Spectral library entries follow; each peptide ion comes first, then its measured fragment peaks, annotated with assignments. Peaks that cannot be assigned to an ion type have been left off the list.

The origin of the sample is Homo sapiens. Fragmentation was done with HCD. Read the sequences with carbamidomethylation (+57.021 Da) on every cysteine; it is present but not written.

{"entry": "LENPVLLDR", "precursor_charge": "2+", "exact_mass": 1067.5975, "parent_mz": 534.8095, "mz": [158.094,169.135,175.120,197.130,212.104,215.141,226.084,243.136,244.096,273.121,290.148,310.215,311.173,356.723,357.179,386.208,403.233,424.257,499.289,516.318,615.387,694.436,695.419,712.439,808.475,809.458,826.484,937.517,955.526], "relInt": [2,11,30,16,5,66,8,53,5,3,13,6,6,5,7,2,23,2,2,46,18,2,2,100,3,6,51,3,7], "label": ["y1-NH3","int. PV-CO","y1","int. PV","int. NP","a2","int. EN-H2O","b2","int. EN","y2-NH3","y2","int. PVL","int. NPV","y6 2+","b3","y3-NH3","y3","int. NPVL","y4-NH3","y4","y5","y6-H2O","y6-NH3","y6","y7-H2O","y7-NH3","y7","y8-H2O","y8"]}
Reliability: 0.99